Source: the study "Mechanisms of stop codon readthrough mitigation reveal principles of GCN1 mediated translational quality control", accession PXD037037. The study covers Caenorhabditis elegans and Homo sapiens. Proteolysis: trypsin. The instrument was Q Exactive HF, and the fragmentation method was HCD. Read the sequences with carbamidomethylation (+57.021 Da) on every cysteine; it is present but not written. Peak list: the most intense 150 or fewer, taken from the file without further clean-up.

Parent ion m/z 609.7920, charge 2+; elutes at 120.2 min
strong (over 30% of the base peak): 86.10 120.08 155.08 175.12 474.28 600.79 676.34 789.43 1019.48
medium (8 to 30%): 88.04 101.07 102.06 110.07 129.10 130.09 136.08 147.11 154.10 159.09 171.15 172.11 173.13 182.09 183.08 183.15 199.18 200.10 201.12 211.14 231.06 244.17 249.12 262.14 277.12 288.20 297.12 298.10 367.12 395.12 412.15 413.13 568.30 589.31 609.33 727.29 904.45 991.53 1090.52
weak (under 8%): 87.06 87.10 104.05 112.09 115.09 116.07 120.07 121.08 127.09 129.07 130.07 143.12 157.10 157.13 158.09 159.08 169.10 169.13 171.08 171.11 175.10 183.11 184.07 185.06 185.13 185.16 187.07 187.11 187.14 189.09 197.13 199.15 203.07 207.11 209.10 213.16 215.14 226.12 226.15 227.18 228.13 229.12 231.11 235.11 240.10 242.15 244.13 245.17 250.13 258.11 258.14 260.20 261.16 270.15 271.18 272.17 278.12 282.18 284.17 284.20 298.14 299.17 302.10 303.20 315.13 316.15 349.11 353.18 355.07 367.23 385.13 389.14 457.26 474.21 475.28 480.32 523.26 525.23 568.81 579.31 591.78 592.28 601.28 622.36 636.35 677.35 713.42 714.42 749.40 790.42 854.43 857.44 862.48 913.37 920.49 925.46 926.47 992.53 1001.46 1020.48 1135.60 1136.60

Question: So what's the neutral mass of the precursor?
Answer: In daltons, 1217.569, from (m/z − 1.00728) × 2.

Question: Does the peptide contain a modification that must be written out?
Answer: No modification to report.

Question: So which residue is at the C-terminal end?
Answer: Arginine (R).

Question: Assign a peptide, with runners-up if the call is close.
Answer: QADDLSDWLR [0.99]

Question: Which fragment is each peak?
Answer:
  86.10 Imm-L/I
  676.34 y5
  474.28 y3
  175.12 y1
  600.79 precursor-H2O(2+)
  789.43 y6
  1019.48 y8
  173.13 internal LS-CO
  413.13 b4-NH3
  172.11 a2
  412.15 b4-H2O
  101.07 a1
  589.31 y4
  182.09 b2-H2O
  904.45 y7
  183.08 b2-NH3
  298.10 b3-NH3
  201.12 internal LS
  159.09 Imm-W
  297.12 b3-H2O
  288.20 y2
  200.10 b2
  1090.52 y9
  231.06 internal DD
  88.04 Imm-D
  727.29 b7-H2O
  271.18 y2-NH3
  601.28 precursor-H2O(2+) M+1
  158.09 y1-NH3
  677.35 y5 M+1
  457.26 y3-NH3
  389.14 internal SDW
  203.07 internal SD
  302.10 internal ADD
  298.14 internal DLS-H2O
  185.06 internal SD-H2O
  475.28 y3 M+1
  87.10 Imm-L/I M+1
  316.15 internal DLS
  183.11 internal LS-H2O
  525.23 b5-H2O
  229.12 internal DL
  1020.48 y8 M+1
  187.07 internal AD
  159.08 internal AD-CO
  112.09 Imm-R-NH3
  913.37 b8-H2O
  315.13 b3
  1001.46 y8-H2O

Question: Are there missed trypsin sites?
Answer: No, none.

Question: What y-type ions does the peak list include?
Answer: y1, y2, y3, y4, y5, y6, y7, y8 and y9.

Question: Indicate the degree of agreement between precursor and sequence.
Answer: With a calculated m/z of 609.7911, the error comes to +1.5 ppm.

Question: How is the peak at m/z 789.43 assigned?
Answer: m/z 789.43, ion y6, the last 6 residues (LSDWLR), charge 1+.